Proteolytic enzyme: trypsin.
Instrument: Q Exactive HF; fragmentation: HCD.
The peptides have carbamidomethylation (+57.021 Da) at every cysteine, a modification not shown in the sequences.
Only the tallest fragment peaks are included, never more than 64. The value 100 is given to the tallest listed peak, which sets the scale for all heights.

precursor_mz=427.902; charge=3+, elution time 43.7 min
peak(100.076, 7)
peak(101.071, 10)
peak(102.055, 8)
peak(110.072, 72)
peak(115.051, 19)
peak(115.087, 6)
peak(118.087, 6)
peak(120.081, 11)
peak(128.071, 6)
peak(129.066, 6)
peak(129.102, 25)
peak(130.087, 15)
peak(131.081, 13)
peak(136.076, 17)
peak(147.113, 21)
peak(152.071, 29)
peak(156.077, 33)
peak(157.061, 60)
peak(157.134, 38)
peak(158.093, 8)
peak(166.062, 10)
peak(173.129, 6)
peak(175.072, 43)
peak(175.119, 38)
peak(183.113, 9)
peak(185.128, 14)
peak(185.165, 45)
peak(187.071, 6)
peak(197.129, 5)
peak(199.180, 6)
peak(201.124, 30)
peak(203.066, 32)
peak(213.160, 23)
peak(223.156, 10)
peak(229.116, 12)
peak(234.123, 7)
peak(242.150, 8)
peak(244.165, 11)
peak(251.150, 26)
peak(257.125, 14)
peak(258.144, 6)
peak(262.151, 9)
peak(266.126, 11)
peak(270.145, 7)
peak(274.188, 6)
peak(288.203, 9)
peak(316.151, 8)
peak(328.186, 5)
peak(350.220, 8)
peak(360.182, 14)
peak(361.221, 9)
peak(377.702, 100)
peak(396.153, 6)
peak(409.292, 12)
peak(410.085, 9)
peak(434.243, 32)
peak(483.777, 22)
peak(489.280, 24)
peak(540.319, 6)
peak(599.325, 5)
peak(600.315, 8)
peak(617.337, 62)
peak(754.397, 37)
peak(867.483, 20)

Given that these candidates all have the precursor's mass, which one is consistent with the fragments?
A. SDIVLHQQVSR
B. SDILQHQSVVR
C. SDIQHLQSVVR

The peptide is SDIVLHQQVSR (A).

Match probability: 99%
Peak assignments: 101.071 immonium Q, 110.072 immonium H, 158.093 y1-NH3, 175.072 a2, 175.119 y1, 185.165 internal IV-CO, 201.124 internal DI-CO, 203.066 b2, 213.160 internal IV, 223.156 internal LH-CO, 229.116 internal DI, 251.150 internal LH, 257.125 internal QQ, 262.151 y2, 266.126 internal HQ, 316.151 b3, 328.186 internal DIV, 350.220 internal VLH, 361.221 y3, 377.702 y6++, 434.243 y7++, 483.777 y8++, 489.280 y4, 540.319 y9++, 599.325 y5-H2O, 600.315 y5-NH3, 617.337 y5, 754.397 y6, 867.483 y7